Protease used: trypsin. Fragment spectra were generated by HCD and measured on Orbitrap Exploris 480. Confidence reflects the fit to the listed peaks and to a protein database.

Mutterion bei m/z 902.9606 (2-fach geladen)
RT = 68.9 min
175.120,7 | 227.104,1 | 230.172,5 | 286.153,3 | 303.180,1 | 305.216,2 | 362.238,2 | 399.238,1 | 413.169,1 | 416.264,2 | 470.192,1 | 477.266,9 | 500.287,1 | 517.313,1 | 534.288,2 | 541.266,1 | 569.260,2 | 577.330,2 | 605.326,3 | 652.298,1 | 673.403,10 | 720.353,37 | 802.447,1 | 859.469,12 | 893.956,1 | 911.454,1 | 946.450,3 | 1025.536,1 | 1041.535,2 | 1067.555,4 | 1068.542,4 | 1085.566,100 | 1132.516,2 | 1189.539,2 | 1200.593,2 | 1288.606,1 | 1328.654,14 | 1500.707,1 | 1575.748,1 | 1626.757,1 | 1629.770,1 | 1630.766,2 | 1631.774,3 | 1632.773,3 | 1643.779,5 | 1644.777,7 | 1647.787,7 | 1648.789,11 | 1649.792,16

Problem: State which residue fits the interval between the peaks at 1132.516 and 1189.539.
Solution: Here the gap is 57.023, a match for glycine (G) with its residue mass of 57.021.

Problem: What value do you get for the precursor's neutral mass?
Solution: Applying (m/z − 1.00728) × 2 yields 1803.907 Da.

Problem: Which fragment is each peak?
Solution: 1085.566: y10; 720.353: b5; 1328.654: y13; 859.469: y8; 673.403: y6; 477.266: b2; 175.120: y1; 1068.542: y10-NH3; 1067.555: y10-H2O; 605.326: b4; 946.450: b7; 286.153: y2-NH3; 577.330: a4; 1200.593: y11; 1189.539: b10; 362.238: b1; 1132.516: b9; 569.260: int. PEGEGV; 416.264: y3; 305.216: intact tag; 534.288: b3; 1288.606: b11; 893.956: precursor-H2O²⁺; 517.313: y4; 227.104: int. PE; 303.180: y2; 399.238: y3-NH3; 802.447: y7; 470.192: int. PEGEG; 413.169: int. ADPE; 500.287: y4-NH3

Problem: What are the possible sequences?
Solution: (+304.21)-GDGADPEGEGVTLQR (confidence 0.99)

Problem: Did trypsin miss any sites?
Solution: None present.